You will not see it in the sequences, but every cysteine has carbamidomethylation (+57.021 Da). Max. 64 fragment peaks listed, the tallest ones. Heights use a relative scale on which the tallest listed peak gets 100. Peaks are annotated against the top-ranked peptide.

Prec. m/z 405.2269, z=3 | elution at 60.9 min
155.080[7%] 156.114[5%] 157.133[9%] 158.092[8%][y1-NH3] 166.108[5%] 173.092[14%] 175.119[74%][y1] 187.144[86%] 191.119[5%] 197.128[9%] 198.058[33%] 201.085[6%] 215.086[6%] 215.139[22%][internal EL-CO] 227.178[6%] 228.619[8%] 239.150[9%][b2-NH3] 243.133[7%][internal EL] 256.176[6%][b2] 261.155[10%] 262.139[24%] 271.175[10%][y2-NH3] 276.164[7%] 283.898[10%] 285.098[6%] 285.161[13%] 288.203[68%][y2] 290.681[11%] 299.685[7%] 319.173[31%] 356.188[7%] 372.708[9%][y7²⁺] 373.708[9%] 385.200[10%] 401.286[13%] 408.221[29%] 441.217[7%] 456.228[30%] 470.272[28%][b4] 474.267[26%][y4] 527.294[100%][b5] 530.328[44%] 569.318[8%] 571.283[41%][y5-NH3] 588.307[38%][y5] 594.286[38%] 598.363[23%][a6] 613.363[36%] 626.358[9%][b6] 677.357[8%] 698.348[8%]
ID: VRVDGVNGELR
ID confidence: 0.99
Runners-up: none in contention
Mods: none
Share of listed intensity explained: 46%
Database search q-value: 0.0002
From protein: Phosphogluconate dehydratase (edd, P31961)
Taxon: Pseudomonas aeruginosa
Measured neutral mass: 1212.659 Da

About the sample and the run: Species sampled: Pseudomonas aeruginosa PAO1. Experimental condition: material: cells; medium: M9 minimal medium; time: 16 h (mid-log phase). Proteins were digested with trypsin. Source instrument: Q Exactive.